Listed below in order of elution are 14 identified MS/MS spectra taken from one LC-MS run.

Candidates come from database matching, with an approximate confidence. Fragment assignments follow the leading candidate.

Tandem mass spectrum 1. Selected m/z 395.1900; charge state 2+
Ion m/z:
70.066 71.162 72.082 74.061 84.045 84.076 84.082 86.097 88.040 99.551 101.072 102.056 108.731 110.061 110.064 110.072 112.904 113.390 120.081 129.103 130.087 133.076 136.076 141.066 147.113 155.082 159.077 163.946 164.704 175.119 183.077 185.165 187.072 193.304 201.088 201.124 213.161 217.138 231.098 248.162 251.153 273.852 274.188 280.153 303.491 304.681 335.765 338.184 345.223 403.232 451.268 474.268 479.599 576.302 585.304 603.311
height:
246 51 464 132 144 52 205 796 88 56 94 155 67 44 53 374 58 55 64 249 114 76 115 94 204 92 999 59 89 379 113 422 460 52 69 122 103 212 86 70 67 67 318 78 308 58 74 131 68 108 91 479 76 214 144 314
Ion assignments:
175.119  y1
274.188  y2
403.232  y3
474.268  y4
603.311  y5
187.072  b2
585.304  y5-H2O
88.040  a1
159.077  a2
72.082  immonium V
84.045  immonium E-H2O
102.056  immonium E
Ranked matches:
1. DAEAEVR (99%)
Bonds covered: 5 of 6; Order not shown by the fragments: D1-A2

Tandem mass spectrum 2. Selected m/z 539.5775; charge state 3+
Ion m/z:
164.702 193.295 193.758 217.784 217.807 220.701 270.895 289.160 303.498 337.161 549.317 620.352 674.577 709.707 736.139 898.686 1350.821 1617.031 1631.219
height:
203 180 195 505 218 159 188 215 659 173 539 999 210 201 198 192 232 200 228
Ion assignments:
289.160  y2
337.161  b4
549.317  b6
620.352  b7
Ranked matches:
1. AGAHIVAPSDM[Oxidation]M[Oxidation]DNR (90%)
Bonds covered: 4 of 14; Order not shown by the fragments: A1-H4, I5-V6, P8-D13, N14-R15

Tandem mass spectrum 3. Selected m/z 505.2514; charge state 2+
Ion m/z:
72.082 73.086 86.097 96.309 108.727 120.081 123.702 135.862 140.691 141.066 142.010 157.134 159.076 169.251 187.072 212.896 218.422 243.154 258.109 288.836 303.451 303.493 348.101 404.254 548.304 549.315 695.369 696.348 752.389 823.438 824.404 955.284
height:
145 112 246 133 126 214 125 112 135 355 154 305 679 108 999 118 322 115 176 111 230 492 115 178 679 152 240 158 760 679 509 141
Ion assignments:
404.254  y4
548.304  y6
695.369  y7
752.389  y8
823.438  y9
187.072  b2
258.109  b3
159.076  a2
72.082  immonium V
120.081  immonium F
Ranked matches:
1. GEAGFGSTGVK (99%)
Bonds covered: 5 of 10; Order not shown by the fragments: G1-E2, G6-S7, T8-K11

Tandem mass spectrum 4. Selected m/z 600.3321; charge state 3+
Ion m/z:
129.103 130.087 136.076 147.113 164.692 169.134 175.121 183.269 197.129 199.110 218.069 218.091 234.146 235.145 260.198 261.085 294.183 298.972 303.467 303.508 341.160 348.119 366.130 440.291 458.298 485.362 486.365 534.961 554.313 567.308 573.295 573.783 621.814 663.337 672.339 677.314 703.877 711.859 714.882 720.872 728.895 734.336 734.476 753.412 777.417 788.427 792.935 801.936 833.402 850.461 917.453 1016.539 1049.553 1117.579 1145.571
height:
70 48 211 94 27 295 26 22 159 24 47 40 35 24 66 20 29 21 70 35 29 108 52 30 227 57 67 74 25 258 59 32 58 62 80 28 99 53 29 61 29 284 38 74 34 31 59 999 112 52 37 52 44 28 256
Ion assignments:
147.113  y1
260.198  y2
458.298  y4
1049.553  y9
703.877  y12++
753.412  y13++
801.936  y14++
534.961  y14+++
850.461  y15++
567.308  y15+++
197.129  b2
294.183  b3
129.103  y1-H2O
130.087  y1-NH3
440.291  y4-H2O
792.935  y14-H2O++
169.134  a2
199.110  int PT
Ranked matches:
1. VPPVSNRPHEVEPTIK (99%)
Bonds covered: 8 of 15; Order not shown by the fragments: S5-R7, P8-E12, P13-T14

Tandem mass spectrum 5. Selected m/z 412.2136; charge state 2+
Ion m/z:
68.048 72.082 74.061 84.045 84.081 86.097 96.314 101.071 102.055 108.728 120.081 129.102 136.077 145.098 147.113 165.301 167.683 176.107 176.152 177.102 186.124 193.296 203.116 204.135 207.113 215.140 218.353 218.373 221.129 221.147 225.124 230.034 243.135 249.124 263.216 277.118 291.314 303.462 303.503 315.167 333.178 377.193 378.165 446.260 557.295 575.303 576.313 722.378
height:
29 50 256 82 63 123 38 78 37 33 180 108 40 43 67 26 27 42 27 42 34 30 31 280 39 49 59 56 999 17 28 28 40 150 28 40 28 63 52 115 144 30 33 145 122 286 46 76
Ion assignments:
147.113  y1
204.135  y2
333.178  y3
446.260  y4
575.303  y5
722.378  y6
249.124  b2
378.165  b3
129.102  y1-H2O
186.124  y2-H2O
315.167  y3-H2O
557.295  y5-H2O
74.061  a1
221.129  a2
215.140  int EL-CO
225.124  int EL-H2O
243.135  int EL
277.118  int FE
84.045  immonium E-H2O
84.081  immonium K-NH3
86.097  immonium L/I
102.055  immonium E
120.081  immonium F
Ranked matches:
1. TFELEGK (99%)
Bonds covered: 6 of 6; Order not shown by the fragments: none

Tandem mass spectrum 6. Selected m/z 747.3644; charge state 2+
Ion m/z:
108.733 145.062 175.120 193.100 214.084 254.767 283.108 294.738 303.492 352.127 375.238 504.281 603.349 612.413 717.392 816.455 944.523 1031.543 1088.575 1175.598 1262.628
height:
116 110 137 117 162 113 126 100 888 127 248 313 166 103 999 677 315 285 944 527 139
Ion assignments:
175.120  y1
375.238  y3
504.281  y4
603.349  y5
717.392  y6
816.455  y7
944.523  y8
1031.543  y9
1088.575  y10
1175.598  y11
1262.628  y12
145.062  b2
214.084  b3-H2O
Ranked matches:
1. GSSSSGSQVNVESLR (99%)
Bonds covered: 12 of 14; Order not shown by the fragments: G1-S2, S13-L14

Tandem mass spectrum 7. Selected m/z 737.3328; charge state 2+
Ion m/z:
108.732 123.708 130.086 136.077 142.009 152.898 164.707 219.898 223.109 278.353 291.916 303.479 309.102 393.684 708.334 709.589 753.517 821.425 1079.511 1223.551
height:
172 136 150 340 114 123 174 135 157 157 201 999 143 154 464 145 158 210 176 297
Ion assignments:
708.334  y6
821.425  y7
1079.511  y10
1223.551  y12
130.086  y1-NH3
223.109  a2
136.077  immonium Y
Ranked matches:
1. YSGSGSNIFNDANK (90%)
Bonds covered: 4 of 13; Order not shown by the fragments: Y1-S2, G3-S4, G5-N7, F9-K14

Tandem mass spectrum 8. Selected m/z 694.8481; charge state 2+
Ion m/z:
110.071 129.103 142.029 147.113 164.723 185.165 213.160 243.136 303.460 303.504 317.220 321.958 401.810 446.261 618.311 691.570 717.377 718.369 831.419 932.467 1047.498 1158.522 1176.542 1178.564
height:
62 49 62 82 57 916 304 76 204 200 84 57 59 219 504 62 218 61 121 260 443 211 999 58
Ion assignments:
147.113  y1
317.220  y3
446.261  y4
618.311  y6
717.377  y7
831.419  y8
932.467  y9
1047.498  y10
1176.542  y11
213.160  b2
129.103  y1-H2O
1158.522  y11-H2O
185.165  a2
243.136  int IE
Ranked matches:
1. VIEDTNVGDEGLK (99%)
Bonds covered: 9 of 12; Order not shown by the fragments: V1-I2, G8-D9, G11-L12

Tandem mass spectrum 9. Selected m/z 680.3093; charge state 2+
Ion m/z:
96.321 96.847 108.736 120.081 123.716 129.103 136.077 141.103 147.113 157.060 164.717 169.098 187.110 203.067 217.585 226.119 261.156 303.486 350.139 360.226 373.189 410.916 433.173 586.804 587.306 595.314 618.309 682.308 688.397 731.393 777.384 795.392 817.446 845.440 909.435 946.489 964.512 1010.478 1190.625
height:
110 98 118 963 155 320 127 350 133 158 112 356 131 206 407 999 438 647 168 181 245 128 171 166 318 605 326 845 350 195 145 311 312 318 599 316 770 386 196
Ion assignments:
147.113  y1
682.308  y6
795.392  y7
909.435  y8
1010.478  y9
203.067  b2
350.139  b3
129.103  y1-H2O
618.309  y6-CH4SO
731.393  y7-CH4SO
777.384  y7-H2O
845.440  y8-CH4SO
946.489  y9-CH4SO
433.173  b4-H2O
120.081  immonium F
Ranked matches:
1. SDFTNLSM[Oxidation]TAEK (99%)
Bonds covered: 6 of 11; Order not shown by the fragments: S1-D2, S7-E11

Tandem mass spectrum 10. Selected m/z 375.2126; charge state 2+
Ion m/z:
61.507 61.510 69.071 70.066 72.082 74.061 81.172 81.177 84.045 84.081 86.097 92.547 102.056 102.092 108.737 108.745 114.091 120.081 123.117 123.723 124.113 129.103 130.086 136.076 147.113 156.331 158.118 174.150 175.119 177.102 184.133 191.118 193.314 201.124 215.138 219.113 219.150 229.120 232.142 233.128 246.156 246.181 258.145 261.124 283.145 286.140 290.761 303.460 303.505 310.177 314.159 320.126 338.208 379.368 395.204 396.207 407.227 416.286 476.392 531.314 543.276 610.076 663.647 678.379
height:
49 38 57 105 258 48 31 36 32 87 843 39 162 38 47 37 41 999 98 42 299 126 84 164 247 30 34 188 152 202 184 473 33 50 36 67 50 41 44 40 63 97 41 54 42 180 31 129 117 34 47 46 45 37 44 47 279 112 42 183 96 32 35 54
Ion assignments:
147.113  y1
246.181  y2
416.286  y4
531.314  y5
678.379  y6
219.113  b2
129.103  y1-H2O
130.086  y1-NH3
191.118  a2
286.140  int DGL
320.126  int FDG
72.082  immonium V
84.081  immonium K-NH3
86.097  immonium L/I
120.081  immonium F
Ranked matches:
1. AFDGLVK (98%)
Bonds covered: 5 of 6; Order not shown by the fragments: G4-L5

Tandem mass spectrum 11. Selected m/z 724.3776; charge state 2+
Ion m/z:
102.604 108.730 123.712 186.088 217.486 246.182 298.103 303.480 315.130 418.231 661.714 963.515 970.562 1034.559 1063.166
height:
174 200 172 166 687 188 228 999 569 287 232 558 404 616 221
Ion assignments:
246.182  y2
418.231  y4
963.515  y9
1034.559  y10
186.088  b2
315.130  b3
970.562  y10-CH4SO
298.103  b3-NH3
Ranked matches:
1. ANEVASM[Oxidation]VLVGDVK (90%)
Bonds covered: 6 of 13; Order not shown by the fragments: A1-N2, S6-V10, G11-D12, V13-K14

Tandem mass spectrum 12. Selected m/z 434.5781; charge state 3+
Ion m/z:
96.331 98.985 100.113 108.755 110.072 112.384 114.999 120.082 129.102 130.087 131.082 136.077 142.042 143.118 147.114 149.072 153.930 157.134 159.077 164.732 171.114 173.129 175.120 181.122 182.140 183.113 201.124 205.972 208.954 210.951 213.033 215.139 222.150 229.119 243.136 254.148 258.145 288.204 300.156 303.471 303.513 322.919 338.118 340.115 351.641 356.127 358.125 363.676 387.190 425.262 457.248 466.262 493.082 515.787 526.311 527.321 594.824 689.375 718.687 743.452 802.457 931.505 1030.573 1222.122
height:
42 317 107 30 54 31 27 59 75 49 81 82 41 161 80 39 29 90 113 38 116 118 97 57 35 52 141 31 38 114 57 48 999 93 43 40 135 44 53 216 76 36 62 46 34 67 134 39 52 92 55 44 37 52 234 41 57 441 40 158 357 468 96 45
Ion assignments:
175.120  y1
288.204  y2
425.262  y3
526.311  y4
689.375  y5
802.457  y6
931.505  y7
1030.573  y8
515.787  y8++
594.824  y10++
201.124  b2
457.248  y7-H2O++
183.113  b2-H2O
254.148  b3-H2O
173.129  a2
258.145  int SAV
300.156  int AVE
387.190  int SAVE
110.072  immonium H
136.077  immonium Y
Ranked matches:
1. ISAVELYTHLR (99%)
Bonds covered: 10 of 10; Order not shown by the fragments: none

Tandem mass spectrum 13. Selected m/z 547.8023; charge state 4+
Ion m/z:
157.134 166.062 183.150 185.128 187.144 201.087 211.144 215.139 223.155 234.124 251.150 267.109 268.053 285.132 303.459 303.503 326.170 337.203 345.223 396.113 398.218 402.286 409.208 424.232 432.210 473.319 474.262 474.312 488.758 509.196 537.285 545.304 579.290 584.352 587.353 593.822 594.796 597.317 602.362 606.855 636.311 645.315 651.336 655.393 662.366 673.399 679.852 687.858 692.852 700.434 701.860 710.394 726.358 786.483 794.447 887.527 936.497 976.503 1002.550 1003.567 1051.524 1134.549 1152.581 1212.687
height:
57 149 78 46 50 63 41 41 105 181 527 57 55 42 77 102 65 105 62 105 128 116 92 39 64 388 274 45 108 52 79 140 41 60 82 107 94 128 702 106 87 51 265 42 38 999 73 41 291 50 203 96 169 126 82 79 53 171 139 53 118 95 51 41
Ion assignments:
402.286  y3
473.319  y4
602.362  y5
673.399  y6
337.203  y6++
786.483  y7
887.527  y8
1002.550  y9
1212.687  y11
606.855  y11++
251.150  b2
398.218  b3
597.317  b5
710.394  b6
424.232  b7++
976.503  b8
488.758  b8++
326.170  b8+++
537.285  b9++
593.822  b10++
651.336  b11++
701.860  b12++
584.352  y5-H2O
655.393  y6-H2O
662.366  y12-H2O++
692.852  b12-H2O++
223.155  a2
157.134  int LA-CO
183.150  int PI-CO
185.128  int LA
187.144  int TL-CO
201.087  int AE
211.144  int PI
215.139  int TL
267.109  int HE
285.132  int HF
Ranked matches:
1. LHFAQLHEPIDTLAEAVRK (99%)
Bonds covered: 14 of 18; Order not shown by the fragments: L1-H2, A4-Q5, V17-K19

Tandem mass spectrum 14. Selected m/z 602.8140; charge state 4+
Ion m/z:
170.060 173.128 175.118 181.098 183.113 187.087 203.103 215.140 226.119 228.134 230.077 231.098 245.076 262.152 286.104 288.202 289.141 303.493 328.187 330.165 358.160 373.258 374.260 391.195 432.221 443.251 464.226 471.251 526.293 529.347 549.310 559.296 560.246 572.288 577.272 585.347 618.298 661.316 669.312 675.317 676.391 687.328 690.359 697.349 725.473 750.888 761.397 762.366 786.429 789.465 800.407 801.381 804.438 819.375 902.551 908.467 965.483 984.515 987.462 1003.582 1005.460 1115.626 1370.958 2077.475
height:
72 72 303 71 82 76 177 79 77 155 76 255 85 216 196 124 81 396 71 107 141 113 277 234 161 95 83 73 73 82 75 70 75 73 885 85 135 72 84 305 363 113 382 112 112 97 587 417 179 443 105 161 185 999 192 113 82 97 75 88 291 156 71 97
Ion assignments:
175.118  y1
262.152  y2
391.195  y3
577.272  y4
289.141  y4++
690.359  y5
761.397  y6
908.467  y7
965.483  y8
228.134  b2
804.438  b7
1115.626  b10
750.888  b14++
560.246  y4-NH3
572.288  b5-H2O
786.429  b7-H2O
984.515  b9-H2O
549.310  b10-H2O++
328.187  int LVD
464.226  int PQHT
Ranked matches:
1. INPQHTIPTLVDNGFALWESR (90%)
2. LNPQHTIPTLVDNGFAIWESR (5%)
Bonds covered: 11 of 20; Order not shown by the fragments: I1-N2, P3-I7, P8-L10, V11-N13

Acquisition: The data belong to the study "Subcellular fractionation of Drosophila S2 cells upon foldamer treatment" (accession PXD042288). Derived from Drosophila melanogaster. Cells were separated with a subcellular protein fractionation kit with an adapted MNase step, then digested by iST with SP3. Peptides were run on nanoLC C18 with a 50-min gradient and DDA on a Q Exactive HF or Orbitrap Exploris 480. Sample conditions: material: cultured cells; medium: Schneider's Drosophila medium; time: 48 h. The peptides result from digestion with trypsin. The peptide ions were fragmented by HCD; the mass spectrometer was Q Exactive HF.